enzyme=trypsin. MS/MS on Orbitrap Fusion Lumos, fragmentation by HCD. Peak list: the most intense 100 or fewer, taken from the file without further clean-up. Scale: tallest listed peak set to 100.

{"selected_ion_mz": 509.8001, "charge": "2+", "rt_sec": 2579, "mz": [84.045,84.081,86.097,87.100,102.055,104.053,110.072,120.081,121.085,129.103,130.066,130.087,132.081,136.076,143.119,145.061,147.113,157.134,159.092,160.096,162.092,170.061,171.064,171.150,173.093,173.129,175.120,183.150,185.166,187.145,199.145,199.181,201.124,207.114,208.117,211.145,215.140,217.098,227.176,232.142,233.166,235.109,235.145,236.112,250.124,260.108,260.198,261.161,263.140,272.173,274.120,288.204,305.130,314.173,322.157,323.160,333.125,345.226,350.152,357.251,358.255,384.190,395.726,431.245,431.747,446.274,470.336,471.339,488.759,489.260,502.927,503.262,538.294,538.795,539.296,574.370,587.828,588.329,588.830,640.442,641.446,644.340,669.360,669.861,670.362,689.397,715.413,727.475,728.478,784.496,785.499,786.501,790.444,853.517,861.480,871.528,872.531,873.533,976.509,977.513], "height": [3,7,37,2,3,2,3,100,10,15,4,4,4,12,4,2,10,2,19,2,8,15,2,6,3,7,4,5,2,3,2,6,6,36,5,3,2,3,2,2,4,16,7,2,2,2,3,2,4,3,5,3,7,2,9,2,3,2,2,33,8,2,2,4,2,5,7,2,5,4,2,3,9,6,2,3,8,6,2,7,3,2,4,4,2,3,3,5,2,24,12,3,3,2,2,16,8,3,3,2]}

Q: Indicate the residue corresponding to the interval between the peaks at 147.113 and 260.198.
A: The gap equals 113.085 and corresponds to leucine or isoleucine (L/I), which has a residue mass of 113.084.

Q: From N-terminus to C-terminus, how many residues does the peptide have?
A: A total of 10 residues.

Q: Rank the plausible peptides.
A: FSGSGILPLK
Est. probability: 0.99

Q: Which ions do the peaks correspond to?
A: 120.08: F immonium | 86.10: L/I immonium | 207.11: a2 | 357.25: y3 | 784.50: y8 | 871.53: y9 | 235.11: b2 | 129.10: y1-H2O | 785.50: y8 isotope | 147.11: y1 | 121.09: F immonium isotope | 872.53: y9 isotope | 358.26: y3 isotope | 470.34: y4 | 640.44: y6 | 84.08: K-NH3 immonium | 199.18: internal-IL-CO | 208.12: a2 isotope | 183.15: internal-LP-CO | 274.12: b3-H2O | 727.48: y7 | 130.09: y1-NH3 | 211.15: internal-LP | 217.10: b2-H2O | 786.50: y8 2nd isotope | 641.45: y6 isotope | 873.53: y9 2nd isotope | 260.20: y2 | 236.11: b2 isotope | 87.10: L/I immonium isotope | 227.18: internal-IL | 471.34: y4 isotope | 728.48: y7 isotope | 644.34: b7-H2O | 853.52: y9-H2O | 145.06: internal-SG